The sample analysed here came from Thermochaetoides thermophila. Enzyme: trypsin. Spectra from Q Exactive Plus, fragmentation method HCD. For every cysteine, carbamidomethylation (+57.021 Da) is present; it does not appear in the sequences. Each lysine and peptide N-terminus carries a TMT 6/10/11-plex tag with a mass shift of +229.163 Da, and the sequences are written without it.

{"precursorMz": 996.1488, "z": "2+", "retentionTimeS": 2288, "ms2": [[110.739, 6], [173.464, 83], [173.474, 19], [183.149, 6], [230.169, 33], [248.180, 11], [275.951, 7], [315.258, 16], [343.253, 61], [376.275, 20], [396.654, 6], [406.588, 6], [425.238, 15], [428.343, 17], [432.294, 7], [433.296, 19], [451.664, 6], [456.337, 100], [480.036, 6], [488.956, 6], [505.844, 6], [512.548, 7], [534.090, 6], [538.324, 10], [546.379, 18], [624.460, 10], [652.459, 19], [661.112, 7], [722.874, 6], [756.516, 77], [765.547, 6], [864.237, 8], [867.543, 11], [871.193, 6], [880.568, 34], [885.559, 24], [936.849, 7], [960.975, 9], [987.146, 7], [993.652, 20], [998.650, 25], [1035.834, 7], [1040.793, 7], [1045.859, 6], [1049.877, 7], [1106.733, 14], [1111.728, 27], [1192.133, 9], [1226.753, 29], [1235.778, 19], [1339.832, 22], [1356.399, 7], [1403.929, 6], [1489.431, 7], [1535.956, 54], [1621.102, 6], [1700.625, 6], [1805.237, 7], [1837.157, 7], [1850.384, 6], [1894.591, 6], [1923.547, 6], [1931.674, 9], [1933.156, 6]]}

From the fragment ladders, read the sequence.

The 2+ precursor ion, m/z 996.1488, has neutral mass 1990.283 Da.

y ladder, starting at 19.018 for water plus a proton, read from the C-terminus:
y1 376.275: +357.257 = K(+229.16)
y2 433.296: +57.021 = G
y3 546.379: +113.083 = L/I
y5 756.516: +210.137 = possibly L/I + P
y6 885.559: +129.043 = E
y7 998.650: +113.091 = L/I
y8 1111.728: +113.078 = L/I
y9 1226.753: +115.025 = D
y10 1339.832: +113.079 = L/I
y12 1535.956: +196.124 = possibly P + V
Spacing between the final y ion and MH+: 455.33 = maybe L/I + L/I, after taking off the terminal +229.16

b-ion series, N-terminus onward, starting at 1.007 (a proton):
b1 343.253: +342.246 = L/I with the terminal +229.16
b2 456.337: +113.084 = L/I
b4 652.459: +196.122 = possibly P + V
b5 765.547: +113.088 = L/I
b6 880.568: +115.021 = D
b7 993.652: +113.084 = L/I
b8 1106.733: +113.081 = L/I
b9 1235.778: +129.045 = E

Partial sequence: LL<gap 196.122>LDLLE<gap 210.137>LGK. Leu and Ile weigh the same, so both are written L.

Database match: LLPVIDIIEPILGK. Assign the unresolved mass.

196.122 Da is PV, whose residues add up to 196.121.
210.137 Da is PI, whose residues add up to 210.137.
Whole peptide: calculated 1990.285 Da, measured 1990.283.

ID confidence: very strong, 99%
Peaks accounted for:
230.17,cleaved tag
315.26,a1
343.25,b1
376.28,y1
425.24,internal PVID
428.34,a2
433.30,y2
456.34,b2
538.32,internal PVIDI
546.38,y3
624.46,a4
652.46,b4
756.52,y5
765.55,b5
867.54,y6-H2O
880.57,b6
885.56,y6
987.15,precursor-H2O++
993.65,b7
998.65,y7
1106.73,b8
1111.73,y8
1226.75,y9
1235.78,b9
1339.83,y10
1535.96,y12